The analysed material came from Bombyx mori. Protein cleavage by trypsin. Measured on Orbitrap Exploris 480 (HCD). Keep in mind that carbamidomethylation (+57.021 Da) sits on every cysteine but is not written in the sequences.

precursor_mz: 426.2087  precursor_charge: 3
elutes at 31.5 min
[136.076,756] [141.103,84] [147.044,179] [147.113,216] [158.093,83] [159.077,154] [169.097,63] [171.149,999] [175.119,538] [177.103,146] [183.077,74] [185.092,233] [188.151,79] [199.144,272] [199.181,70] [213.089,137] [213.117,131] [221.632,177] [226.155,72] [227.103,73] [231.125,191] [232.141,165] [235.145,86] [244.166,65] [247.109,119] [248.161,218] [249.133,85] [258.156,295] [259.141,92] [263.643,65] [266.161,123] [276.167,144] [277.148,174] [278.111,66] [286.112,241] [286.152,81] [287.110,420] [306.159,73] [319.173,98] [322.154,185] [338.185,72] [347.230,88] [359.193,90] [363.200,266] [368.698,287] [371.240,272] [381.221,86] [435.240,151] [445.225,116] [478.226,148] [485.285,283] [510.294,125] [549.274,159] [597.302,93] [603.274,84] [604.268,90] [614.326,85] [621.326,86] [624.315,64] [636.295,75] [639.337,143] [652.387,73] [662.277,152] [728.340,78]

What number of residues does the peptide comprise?
Peptide length = 10 residues.

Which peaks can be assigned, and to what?
  158.093 y1-NH3
  175.119 y1
  249.133 b2-NH3
  258.156 y2-CH4SO
  266.161 b2
  306.159 b3-NH3
  322.154 y2
  371.240 y3-CH4SO
  435.240 y3
  478.226 b8++
  485.285 y4-CH4SO
  549.274 y4
  614.326 y5-CH4SO
  728.340 b6

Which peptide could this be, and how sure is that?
{"KHGFEENLM(ox)R": 0.99}

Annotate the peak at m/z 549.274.
Ion y4 is the peak at m/z 549.274: the last 4 residues (NLMR), charge 1+.

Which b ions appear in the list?
b2, b6 and b8.